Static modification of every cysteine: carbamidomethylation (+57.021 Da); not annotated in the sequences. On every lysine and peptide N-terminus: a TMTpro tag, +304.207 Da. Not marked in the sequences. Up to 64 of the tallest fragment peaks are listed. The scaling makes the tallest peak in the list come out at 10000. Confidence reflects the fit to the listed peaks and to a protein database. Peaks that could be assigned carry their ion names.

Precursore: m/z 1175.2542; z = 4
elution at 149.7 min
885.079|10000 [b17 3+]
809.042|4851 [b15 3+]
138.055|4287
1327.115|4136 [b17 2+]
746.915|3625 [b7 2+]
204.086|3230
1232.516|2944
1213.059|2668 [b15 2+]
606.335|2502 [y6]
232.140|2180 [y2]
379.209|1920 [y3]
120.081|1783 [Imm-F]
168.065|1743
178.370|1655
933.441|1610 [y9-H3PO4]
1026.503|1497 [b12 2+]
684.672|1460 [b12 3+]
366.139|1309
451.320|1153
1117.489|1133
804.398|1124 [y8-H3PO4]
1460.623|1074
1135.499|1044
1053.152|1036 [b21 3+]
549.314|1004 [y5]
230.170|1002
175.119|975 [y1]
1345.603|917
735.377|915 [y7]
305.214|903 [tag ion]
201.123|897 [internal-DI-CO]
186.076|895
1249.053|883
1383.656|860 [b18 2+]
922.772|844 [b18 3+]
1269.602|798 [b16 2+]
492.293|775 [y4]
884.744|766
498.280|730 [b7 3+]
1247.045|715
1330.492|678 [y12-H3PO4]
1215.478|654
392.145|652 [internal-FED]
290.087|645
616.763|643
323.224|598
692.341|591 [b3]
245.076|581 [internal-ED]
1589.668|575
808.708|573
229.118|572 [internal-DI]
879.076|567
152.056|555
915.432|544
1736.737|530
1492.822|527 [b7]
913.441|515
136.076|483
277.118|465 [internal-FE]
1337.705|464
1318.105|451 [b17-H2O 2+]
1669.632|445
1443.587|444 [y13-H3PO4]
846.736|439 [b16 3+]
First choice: EEEKRPDGEEEDEEDIDLFEDIDS[+79.9663]DES[+79.9663]EGGLFGR
Assignment confidence: 0.99
Mods: phosphorylation on S24 and phosphorylation on S27
Formula: C178[13C]14H293N43[15N]4O85P2
Theoretical neutral mass: 4696.9876 Da
Precursor error: +0.0 ppm
Intensity explained: 63%
Protein: U3 small nucleolar ribonucleoprotein protein MPP10 (Mphosph10, Q810V0)
Residues: 221-254
Order not shown by the fragments: E1-E3, K4-D7, G8-D12, E13-D15, F19-D21, I22-S27

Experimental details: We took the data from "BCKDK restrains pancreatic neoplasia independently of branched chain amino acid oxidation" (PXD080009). Taxon: Mus musculus. Conditions of this sample: material: pancreas tissue; extract: phosphopeptide enrichment (Fe-NTA). Digestion: trypsin. Instrument: Orbitrap Fusion Lumos, HCD.